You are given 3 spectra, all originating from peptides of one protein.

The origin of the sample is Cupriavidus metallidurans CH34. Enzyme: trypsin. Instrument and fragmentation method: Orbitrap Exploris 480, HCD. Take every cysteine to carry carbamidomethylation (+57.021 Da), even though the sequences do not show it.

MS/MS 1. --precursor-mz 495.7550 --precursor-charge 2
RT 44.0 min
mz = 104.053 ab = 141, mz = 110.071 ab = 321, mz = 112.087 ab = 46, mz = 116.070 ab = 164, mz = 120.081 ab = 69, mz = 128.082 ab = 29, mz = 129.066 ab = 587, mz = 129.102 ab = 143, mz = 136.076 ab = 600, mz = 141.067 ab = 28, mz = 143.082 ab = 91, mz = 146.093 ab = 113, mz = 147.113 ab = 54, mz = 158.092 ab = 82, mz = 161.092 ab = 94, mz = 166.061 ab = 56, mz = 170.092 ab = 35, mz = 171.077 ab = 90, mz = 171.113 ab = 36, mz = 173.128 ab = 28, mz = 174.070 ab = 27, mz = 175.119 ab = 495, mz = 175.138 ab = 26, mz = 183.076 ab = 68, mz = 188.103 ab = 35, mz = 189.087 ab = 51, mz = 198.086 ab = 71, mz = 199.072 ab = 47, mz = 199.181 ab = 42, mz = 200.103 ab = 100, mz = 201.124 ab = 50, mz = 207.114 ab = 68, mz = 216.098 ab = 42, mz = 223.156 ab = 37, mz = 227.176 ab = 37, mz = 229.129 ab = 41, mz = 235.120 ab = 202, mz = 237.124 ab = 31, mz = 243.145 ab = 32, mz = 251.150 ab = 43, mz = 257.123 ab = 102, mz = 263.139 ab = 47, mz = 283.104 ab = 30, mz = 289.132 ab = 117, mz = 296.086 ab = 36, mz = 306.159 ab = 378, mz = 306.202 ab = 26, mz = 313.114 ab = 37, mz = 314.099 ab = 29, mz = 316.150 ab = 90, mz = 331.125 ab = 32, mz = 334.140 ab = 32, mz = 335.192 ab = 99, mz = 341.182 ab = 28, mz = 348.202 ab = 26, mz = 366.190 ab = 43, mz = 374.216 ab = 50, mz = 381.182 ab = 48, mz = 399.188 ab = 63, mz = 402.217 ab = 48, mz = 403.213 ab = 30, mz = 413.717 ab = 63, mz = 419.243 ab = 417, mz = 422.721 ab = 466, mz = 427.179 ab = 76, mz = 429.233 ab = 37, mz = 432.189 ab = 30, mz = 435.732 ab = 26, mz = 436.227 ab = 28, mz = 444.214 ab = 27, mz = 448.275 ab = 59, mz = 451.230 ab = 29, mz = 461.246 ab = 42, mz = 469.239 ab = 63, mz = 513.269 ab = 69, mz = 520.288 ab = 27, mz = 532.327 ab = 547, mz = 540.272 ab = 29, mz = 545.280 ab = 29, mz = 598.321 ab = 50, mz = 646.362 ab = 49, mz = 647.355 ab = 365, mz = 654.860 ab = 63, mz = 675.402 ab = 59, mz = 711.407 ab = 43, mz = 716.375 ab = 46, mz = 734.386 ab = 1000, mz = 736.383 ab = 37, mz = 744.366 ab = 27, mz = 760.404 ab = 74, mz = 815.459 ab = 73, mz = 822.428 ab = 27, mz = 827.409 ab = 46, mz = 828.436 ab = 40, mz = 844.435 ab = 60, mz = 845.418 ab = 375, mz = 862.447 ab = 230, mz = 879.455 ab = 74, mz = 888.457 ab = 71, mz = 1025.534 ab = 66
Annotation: 175.119 -> y1; 306.159 -> y2; 419.243 -> y3; 532.327 -> y4; 647.355 -> y5; 734.386 -> y6; 862.447 -> y7; 129.066 -> b2; 257.123 -> b3; 158.092 -> y1-NH3; 289.132 -> y2-NH3; 402.217 -> y3-NH3; 716.375 -> y6-H2O; 844.435 -> y7-H2O; 845.418 -> y7-NH3; 422.721 -> y7-H2O²⁺; 229.129 -> a3; 188.103 -> int(QS-CO); 198.086 -> int(QS-H2O); 199.181 -> int(LL-CO); 200.103 -> int(AQ); 216.098 -> int(QS); 227.176 -> int(LL); 313.114 -> int(QSD-H2O); 316.150 -> int(SDL); 331.125 -> int(QSD); 429.233 -> int(SDLL); 104.053 -> immonium M; 112.087 -> immonium R-NH3
Possible sequences:
1. GAQSDLLMR (0.99)

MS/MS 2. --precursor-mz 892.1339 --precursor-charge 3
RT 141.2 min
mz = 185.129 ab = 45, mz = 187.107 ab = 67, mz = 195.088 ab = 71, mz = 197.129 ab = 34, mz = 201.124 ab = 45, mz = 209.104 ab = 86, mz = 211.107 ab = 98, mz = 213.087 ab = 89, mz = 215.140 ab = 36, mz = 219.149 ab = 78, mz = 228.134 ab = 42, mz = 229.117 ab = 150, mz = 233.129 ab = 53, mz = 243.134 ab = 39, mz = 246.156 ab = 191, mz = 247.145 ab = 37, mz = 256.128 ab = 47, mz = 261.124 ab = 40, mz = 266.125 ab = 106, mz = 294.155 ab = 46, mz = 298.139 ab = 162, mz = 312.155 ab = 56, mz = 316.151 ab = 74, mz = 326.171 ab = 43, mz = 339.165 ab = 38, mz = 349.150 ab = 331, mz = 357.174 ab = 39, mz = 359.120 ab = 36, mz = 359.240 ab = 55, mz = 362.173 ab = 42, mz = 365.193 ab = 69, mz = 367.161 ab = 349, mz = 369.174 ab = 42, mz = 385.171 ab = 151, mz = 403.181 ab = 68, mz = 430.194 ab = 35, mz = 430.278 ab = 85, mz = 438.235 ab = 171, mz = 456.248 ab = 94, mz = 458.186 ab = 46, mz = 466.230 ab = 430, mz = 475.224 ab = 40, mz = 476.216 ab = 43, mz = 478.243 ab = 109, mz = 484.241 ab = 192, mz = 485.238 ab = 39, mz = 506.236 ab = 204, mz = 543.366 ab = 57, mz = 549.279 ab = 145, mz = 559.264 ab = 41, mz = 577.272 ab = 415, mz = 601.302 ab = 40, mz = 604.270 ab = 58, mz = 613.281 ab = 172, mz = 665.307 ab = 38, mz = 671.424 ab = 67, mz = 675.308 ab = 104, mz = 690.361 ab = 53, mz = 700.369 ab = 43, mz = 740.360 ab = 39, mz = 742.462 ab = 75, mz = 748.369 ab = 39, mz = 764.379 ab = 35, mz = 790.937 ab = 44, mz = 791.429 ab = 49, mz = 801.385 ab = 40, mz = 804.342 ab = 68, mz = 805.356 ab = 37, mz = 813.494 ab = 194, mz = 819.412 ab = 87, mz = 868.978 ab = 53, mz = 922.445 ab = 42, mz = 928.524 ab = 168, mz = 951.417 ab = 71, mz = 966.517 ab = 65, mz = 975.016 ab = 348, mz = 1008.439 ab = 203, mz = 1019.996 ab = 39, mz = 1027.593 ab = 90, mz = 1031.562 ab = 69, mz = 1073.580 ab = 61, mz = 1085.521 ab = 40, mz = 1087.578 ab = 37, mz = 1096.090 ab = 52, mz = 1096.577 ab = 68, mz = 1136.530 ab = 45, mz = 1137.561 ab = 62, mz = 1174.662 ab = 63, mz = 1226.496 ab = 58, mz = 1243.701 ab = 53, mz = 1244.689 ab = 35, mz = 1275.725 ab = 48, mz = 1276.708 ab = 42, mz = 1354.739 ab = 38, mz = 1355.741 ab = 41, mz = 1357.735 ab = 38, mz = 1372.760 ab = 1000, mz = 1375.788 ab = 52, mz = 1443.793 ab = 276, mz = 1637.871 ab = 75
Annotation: 246.156 -> y2; 359.240 -> y3; 430.278 -> y4; 543.366 -> y5; 671.424 -> y6; 742.462 -> y7; 813.494 -> y8; 928.524 -> y9; 1027.593 -> y10; 1174.662 -> y11; 1275.725 -> y12; 1372.760 -> y13; 1443.793 -> y14; 790.937 -> y15²⁺; 1637.871 -> y16; 868.978 -> y17²⁺; 975.016 -> y19²⁺; 1031.562 -> y20²⁺; 1096.090 -> y21²⁺; 211.107 -> b2; 298.139 -> b3; 385.171 -> b4; 484.241 -> b5; 613.281 -> b6; 456.248 -> y9-NH3²⁺; 1354.739 -> y13-H2O; 1355.741 -> y13-NH3; 966.517 -> y19-NH3²⁺; 1087.578 -> y21-NH3²⁺; 367.161 -> b4-H2O; 466.230 -> b5-H2O; 922.445 -> b18-H2O²⁺; 185.129 -> int(IA); 187.107 -> int(VS); 195.088 -> int(GH); 201.124 -> int(VE-CO); 209.104 -> int(HA); 213.087 -> int(PD); 215.140 -> int(EI-CO); 219.149 -> int(FV-CO); 229.117 -> int(VE); 243.134 -> int(EI); 247.145 -> int(FV); 266.125 -> int(GHA); 294.155 -> int(VGH); 312.155 -> int(PDV); 316.151 -> int(SVE); 326.171 -> int(IPD); 362.173 -> int(FVD); 365.193 -> int(VGHA); 369.174 -> int(PDVG); 403.181 -> int(SSVE); 506.236 -> int(PDVGH); 577.272 -> int(PDVGHA)
Possible sequences:
1. (pyro)-QVSSVEIPDVGHAPTFVDAAQIAIAR (0.99)

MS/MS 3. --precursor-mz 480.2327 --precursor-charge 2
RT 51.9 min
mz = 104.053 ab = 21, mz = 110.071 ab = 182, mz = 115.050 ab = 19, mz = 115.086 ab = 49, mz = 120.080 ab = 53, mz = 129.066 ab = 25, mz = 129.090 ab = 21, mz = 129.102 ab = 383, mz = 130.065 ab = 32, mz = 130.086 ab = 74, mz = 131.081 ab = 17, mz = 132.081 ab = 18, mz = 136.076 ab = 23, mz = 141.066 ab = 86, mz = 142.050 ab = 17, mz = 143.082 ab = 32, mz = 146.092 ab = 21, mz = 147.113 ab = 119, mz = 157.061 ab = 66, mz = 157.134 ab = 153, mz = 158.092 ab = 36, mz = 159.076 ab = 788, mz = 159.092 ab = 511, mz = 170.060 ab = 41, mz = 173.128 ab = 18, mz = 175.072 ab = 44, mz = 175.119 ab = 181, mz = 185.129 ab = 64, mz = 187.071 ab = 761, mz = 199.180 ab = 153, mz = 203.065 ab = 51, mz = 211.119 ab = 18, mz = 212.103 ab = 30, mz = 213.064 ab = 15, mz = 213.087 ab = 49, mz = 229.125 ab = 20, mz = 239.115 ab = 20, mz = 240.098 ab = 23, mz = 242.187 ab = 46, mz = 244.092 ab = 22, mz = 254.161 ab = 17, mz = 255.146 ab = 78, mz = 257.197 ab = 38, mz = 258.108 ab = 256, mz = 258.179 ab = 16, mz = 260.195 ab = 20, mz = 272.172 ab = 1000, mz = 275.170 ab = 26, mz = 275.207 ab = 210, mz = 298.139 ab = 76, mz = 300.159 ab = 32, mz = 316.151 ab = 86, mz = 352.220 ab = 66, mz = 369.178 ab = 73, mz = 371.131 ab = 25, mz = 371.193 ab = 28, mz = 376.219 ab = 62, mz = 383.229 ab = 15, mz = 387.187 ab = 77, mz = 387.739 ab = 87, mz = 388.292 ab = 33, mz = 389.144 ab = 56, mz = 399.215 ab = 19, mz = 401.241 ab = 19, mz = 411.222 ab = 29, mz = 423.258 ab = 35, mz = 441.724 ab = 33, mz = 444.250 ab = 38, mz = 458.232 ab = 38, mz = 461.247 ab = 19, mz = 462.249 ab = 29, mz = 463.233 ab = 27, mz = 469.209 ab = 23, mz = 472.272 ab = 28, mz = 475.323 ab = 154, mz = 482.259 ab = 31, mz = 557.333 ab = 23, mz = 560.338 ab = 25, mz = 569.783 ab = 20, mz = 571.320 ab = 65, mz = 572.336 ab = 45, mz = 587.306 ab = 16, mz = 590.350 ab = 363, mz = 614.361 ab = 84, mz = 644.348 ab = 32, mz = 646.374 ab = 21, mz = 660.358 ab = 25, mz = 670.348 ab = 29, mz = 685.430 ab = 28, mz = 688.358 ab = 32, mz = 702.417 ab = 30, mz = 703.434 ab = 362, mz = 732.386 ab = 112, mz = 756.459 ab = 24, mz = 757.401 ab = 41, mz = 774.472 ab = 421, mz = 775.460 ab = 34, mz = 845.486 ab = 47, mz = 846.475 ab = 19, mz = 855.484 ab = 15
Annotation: 175.119 -> y1; 272.172 -> y2; 458.232 -> y4; 571.320 -> y5; 757.401 -> y6; 203.065 -> b2; 389.144 -> b3; 158.092 -> y1-NH3; 254.161 -> y2-H2O; 255.146 -> y2-NH3; 371.131 -> b3-H2O; 175.072 -> a2; 159.092 -> immonium W
Possible sequences:
1. SDWLADPR (0.95)
Probable co-eluting peptide: IIGDAITGAK (2+), giving 147.113 -> y1; 275.170 -> y3; 376.219 -> y4; 560.338 -> y6; 732.386 -> y8

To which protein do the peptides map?
Hydrolase, alpha/beta fold family (Rmet_1157, Q1LP83).

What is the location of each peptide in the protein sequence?
SDWLADPR (72-79), GAQSDLLMR (242-250), QVSSVEIPDVGHAPTFVDAAQIAIAR (262-287).

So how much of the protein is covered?
43 of 293 residues (15%).